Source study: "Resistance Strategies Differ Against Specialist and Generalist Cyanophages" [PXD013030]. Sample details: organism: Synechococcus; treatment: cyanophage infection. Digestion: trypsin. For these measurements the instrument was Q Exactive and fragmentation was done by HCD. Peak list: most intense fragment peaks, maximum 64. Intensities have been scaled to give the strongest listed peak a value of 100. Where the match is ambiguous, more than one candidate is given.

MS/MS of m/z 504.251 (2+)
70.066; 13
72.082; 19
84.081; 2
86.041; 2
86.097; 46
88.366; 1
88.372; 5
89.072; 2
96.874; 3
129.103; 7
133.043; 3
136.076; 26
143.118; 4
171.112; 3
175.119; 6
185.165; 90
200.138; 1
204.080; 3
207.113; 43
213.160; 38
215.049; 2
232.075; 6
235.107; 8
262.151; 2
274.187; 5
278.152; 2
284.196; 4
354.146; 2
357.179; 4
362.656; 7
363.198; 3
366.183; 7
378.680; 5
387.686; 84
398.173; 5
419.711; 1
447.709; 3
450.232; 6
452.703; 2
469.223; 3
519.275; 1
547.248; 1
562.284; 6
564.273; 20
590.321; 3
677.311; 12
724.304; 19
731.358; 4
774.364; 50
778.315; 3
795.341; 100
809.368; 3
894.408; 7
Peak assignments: 175.119 y1 +R | 262.151 y2 +S | 363.198 y3 +T | 450.232 y4 +S | 564.273 y5 +N | 724.304 y6 +C[Carbamidomethyl] | 362.656 y6^2+ | 795.341 y7 +A | 398.173 y7^2+ | 894.408 y8 +V | 447.709 y8^2+ | 213.160 b2 +LV | 284.196 b3 +A | 547.248 y5-NH3 | 354.146 y6-NH3^2+ | 778.315 y7-NH3 | 185.165 a2 | 143.118 int(VA-CO) | 171.112 int(VA) | 204.080 int(AC[Carbamidomethyl]-CO) | 232.075 int(AC[Carbamidomethyl]) | 72.082 imm V | 86.097 imm L/I | 133.043 imm C(cam)
Peptide call: LVAC[Carbamidomethyl]NSTSR
Assignment confidence: 0.99
Chemical formula: C39H70N14O15S
Bond coverage: 8 of 8
Neutral mass: 1006.487 Da
Residues whose order the peaks leave open: none